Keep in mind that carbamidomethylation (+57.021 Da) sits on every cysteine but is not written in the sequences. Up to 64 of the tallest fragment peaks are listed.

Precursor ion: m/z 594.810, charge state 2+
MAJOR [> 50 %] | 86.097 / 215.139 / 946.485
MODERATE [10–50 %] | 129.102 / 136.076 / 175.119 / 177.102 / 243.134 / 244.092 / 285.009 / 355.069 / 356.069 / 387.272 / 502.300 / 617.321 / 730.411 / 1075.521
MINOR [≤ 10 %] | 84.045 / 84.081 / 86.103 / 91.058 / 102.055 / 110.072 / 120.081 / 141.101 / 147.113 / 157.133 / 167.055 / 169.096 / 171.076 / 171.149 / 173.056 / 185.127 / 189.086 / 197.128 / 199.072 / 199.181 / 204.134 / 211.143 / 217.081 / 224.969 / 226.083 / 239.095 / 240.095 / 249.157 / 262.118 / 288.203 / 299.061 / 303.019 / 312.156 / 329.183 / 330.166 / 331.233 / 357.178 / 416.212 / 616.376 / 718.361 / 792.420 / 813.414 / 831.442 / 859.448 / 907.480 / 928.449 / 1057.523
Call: IESEIDDVIR (99%)
PTMs: none; Formula: C50H85N13O20; Explained intensity: 64%; Bonds covered: 9 of 9; Specificity: one end was not made by the enzyme
Peak assignments: 84.045 [imm. E-H2O], 86.097 [imm. L/I], 102.055 [imm. E], 175.119 [y1], 189.086 [internal ES-CO], 199.072 [internal ES-H2O], 215.139 [a2], 217.081 [internal ES], 243.134 [b2], 288.203 [y2], 312.156 [b3-H2O], 330.166 [b3], 387.272 [y3], 502.300 [y4], 617.321 [y5], 730.411 [y6], 859.448 [y7], 946.485 [y8], 1057.523 [y9-H2O], 1075.521 [y9]

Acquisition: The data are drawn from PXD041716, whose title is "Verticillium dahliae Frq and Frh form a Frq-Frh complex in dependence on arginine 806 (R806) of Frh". This one is from Verticillium dahliae JR2. Conditions of this sample: strain: JR2; material: mycelium; medium: simulated xylem medium; time: 2 days; extract: GFP pull-down eluate. The proteins underwent trypsin digestion. Spectra from Q Exactive HF. Fragment peaks have been charge-reduced to 1+ wherever their charge could be determined.